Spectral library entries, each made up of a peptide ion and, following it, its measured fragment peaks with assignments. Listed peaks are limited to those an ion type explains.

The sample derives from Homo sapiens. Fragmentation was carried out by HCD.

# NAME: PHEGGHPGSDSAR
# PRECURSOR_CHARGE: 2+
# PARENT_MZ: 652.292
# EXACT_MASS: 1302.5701
110.0718 ... 20 Imm-H / 175.1189 ... 15 y1 / 235.1189 ... 17 b2 / 246.1563 ... 6 y2 / 333.1875 ... 44 y3 / 345.1643 ... 21 y7^2 / 444.1723 ... 5 internal PGSDS / 448.2156 ... 14 y4
526.2299 ... 14 y11-18^2 / 592.2671 ... 17 y6 / 597.2588 ... 5 b6-18 / 603.7629 ... 6 y12^2 / 672.2961 ... 6 y7-17 / 689.3199 ... 100 y7 / 940.4284 ... 18 y10 / 1069.4761 ... 7 y11
//
Assignment confidence: 99%

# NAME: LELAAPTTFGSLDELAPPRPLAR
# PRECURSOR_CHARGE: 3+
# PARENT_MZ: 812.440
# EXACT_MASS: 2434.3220
120.0812 ... 3 Imm-F / 157.1333 ... 1 internal LA-28 / 175.1189 ... 3 y1 / 185.1284 ... 6 internal LA / 199.1076 ... 1 internal PT / 211.1436 ... 2 internal PL / 215.1392 ... 10 a2 / 243.1340 ... 27 b2
256.1657 ... 6 internal LAA / 296.1602 ... 4 internal ELA-18 / 314.1714 ... 8 internal ELA / 356.2178 ... 12 b3 / 385.2086 ... 12 internal ELAA / 399.2588 ... 2 a4 / 427.2556 ... 7 b4 / 456.2911 ... 2 y4
470.3002 ... 4 a5 / 498.2928 ... 5 b5 / 560.3348 ... 6 y10^2 / 717.9117 ... 2 y13^2 / 746.4146 ... 8 y14^2 / 789.4709 ... 5 y7-17 / 806.5075 ... 4 y7 / 819.9496 ... 8 y15^2
870.4766 ... 6 y16^2 / 960.5190 ... 5 y18-18^2 / 969.5261 ... 100 y18^2 / 1005.0460 ... 25 y19^2 / 1040.5670 ... 17 y20^2 / 1097.1047 ... 11 y21^2 / 1119.6611 ... 3 y10
//
Assignment confidence: 90%

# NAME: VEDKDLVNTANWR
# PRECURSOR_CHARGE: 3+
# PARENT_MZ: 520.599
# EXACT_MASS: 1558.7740
158.0922 ... 15 y1-17 / 159.0931 ... 27 Imm-W / 175.1187 ... 82 y1 / 201.1231 ... 84 a2 / 229.1174 ... 56 b2 / 359.1554 ... 17 internal DKD / 361.2016 ... 17 y2 / 372.1816 ... 14 y6-18^2
448.2336 ... 50 b8-18^2 / 458.2139 ... 15 y3-17 / 472.2403 ... 22 b4 / 475.2384 ... 66 y3 / 546.2784 ... 82 y4 / 569.2553 ... 13 b5-18 / 587.2633 ... 20 b5 / 647.3250 ... 63 y5
666.3424 ... 14 y11^2 / 672.3569 ... 17 a6 / 682.3327 ... 12 b6-18 / 700.3502 ... 56 b6 / 743.3569 ... 31 y6-18 / 744.3470 ... 38 y6-17 / 761.3671 ... 100 y6 / 799.4141 ... 18 b7
843.4112 ... 15 y7-17 / 860.4385 ... 29 y7 / 1088.5494 ... 16 y9
//
Assignment confidence: 99%